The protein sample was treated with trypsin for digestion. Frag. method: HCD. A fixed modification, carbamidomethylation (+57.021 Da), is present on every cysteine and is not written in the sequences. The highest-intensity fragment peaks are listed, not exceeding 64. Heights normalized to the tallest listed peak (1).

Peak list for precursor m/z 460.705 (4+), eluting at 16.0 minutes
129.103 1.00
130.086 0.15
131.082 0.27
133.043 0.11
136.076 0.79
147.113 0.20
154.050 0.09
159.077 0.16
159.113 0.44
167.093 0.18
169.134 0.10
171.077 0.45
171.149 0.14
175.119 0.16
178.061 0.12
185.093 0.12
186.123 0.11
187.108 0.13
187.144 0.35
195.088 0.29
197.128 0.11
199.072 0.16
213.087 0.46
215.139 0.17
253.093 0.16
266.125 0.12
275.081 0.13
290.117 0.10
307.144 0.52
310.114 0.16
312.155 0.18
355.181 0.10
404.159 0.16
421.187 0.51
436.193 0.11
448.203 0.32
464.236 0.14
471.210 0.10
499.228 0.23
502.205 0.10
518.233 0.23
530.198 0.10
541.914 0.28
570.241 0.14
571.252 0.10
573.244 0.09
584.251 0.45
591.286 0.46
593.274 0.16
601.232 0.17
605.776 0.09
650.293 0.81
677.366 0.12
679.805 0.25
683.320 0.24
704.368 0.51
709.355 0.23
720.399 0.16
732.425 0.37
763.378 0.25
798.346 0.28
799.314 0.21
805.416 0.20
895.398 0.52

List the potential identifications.
1. ESAGHDGYKPDVYNCK [secure, 99%]

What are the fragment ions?
* 147.113 = y1 +K
* 307.144 = y2 +C
* 421.187 = y3 +N
* 584.251 = y4 +Y
* 683.320 = y5 +V
* 798.346 = y6 +D
* 895.398 = y7 +P
* 448.203 = y7²⁺
* 679.805 = y11²⁺
* 499.228 = y12³⁺ +H
* 518.233 = y13³⁺ +G
* 541.914 = y14³⁺ +A
* 129.103 = y1-H2O
* 130.086 = y1-NH3
* 290.117 = y2-NH3
* 404.159 = y3-NH3
* 199.072 = b2-H2O
* 570.241 = b11-H2O²⁺
* 266.125 = int AGH
* 310.114 = int GHD
* 312.155 = int PDV
* 133.043 = imm. C(cam)
* 136.076 = imm. Y